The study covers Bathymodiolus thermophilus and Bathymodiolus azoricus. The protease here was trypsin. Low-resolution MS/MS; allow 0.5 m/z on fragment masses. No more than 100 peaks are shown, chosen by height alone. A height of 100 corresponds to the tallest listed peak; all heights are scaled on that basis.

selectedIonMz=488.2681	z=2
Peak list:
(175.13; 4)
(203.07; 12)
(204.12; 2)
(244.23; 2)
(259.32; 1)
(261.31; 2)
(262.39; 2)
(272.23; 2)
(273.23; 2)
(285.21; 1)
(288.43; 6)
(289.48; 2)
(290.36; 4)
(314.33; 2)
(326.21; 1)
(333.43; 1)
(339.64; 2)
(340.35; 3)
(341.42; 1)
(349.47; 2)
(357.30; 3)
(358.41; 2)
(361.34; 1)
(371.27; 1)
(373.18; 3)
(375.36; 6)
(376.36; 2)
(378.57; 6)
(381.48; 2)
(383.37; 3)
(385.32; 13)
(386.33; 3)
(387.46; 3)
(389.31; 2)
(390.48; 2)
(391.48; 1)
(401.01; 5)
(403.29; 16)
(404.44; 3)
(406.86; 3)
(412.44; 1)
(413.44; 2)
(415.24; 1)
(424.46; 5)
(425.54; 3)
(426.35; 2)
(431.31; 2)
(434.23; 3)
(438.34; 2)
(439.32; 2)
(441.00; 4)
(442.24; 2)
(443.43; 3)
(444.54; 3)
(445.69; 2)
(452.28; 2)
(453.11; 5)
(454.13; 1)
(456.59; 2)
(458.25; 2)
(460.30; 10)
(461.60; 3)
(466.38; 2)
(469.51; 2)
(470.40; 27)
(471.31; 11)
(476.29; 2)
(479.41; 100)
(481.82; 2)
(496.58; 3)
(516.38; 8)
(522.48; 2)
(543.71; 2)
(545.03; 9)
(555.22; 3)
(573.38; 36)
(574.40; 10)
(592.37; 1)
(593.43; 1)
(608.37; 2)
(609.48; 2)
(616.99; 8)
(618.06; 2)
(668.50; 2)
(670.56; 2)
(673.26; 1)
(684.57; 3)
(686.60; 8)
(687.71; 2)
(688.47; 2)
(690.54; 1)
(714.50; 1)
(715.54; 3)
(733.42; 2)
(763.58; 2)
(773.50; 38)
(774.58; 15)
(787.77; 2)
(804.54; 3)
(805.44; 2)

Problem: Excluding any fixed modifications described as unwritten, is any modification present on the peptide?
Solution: None.

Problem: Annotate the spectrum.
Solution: {"516.38": "y4", "573.38": "y5 +G", "686.60": "y6 +L", "773.50": "y7 +S", "203.07": "b2 +AM", "460.30": "b5 +SLG", "272.23": "b3-18", "385.32": "y3-18 or b4-18", "403.29": "y3 or b4", "479.41": "precursor-18^2", "574.40": "y5+i", "687.71": "y6+i", "774.58": "y7+i"}

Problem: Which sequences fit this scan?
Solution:
1. AMSLGLDLR (99%)